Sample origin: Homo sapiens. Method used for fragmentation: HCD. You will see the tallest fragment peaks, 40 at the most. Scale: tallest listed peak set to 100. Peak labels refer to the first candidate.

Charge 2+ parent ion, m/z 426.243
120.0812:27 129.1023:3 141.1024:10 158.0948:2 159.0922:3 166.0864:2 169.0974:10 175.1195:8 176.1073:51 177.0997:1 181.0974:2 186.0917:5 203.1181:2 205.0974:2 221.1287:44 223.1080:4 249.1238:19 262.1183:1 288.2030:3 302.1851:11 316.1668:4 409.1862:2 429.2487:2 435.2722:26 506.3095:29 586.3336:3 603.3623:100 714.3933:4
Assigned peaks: 175.12: y1 +R, 288.20: y2 +L, 435.27: y3 +F, 506.31: y4 +A, 603.36: y5 +P, 302.19: y5++, 249.12: b2 +FT, 158.09: y1-NH3, 586.33: y5-NH3, 221.13: a2, 141.10: internal-PA-CO, 169.10: internal-PA, 316.17: internal-PAF, 429.25: internal-PAFL, 120.08: Imm-F
Interpretation: FTPAFLR (confident)
PTMs: none; Molecular formula: C42H62N10O9; Theoretical neutral mass: 850.4701 Da; Intensity explained: 78%; Bond coverage: 5 of 6; Measured neutral mass: 850.471 Da; Residues whose order the peaks leave open: F1-T2